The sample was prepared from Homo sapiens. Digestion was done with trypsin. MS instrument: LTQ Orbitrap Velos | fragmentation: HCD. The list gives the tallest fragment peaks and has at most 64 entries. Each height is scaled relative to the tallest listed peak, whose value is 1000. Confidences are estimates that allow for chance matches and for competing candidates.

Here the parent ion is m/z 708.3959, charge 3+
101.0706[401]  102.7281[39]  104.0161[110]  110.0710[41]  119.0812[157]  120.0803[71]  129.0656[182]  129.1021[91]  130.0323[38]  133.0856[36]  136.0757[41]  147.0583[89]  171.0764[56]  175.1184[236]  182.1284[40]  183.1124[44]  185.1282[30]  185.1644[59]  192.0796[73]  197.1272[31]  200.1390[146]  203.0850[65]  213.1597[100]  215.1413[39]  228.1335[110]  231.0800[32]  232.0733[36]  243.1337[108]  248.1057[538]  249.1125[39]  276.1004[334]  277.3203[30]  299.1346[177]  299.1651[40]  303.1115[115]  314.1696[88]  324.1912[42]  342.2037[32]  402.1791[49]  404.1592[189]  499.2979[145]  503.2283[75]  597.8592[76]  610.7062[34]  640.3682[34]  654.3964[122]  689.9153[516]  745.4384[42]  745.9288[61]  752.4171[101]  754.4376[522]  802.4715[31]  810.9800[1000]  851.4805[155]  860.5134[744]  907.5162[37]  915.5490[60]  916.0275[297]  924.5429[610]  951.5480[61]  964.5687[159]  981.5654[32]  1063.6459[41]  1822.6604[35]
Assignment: TC(+71.04)QVLEALNVLVNRPNIR
Probability correct: 75%
Measured neutral mass: 2122.166 Da
Matched peaks:
- 101.0706: Q immonium
- 175.1184: y1
- 185.1282: int AL
- 185.1644: int VL-CO
- 200.1390: int QV-CO
- 213.1597: int VL
- 228.1335: int QV
- 243.1337: int LE
- 248.1057: a2
- 276.1004: b2
- 303.1115: int C(+71.04)Q
- 314.1696: int LEA
- 324.1912: int VLE-H2O
- 342.2037: int VLE
- 402.1791: int C(+71.04)QV
- 404.1592: b3
- 499.2979: y4
- 503.2283: b4
- 597.8592: y10^2
- 654.3964: y11^2
- 689.9153: y12^2
- 745.4384: y13-H2O^2
- 745.9288: y13-NH3^2
- 752.4171: y6-NH3
- 754.4376: y13^2
- 802.4715: y14-NH3^2
- 810.9800: y14^2
- 851.4805: y7-NH3
- 860.5134: y15^2
- 916.0275: y16-NH3^2
- 924.5429: y16^2
- 964.5687: y8-NH3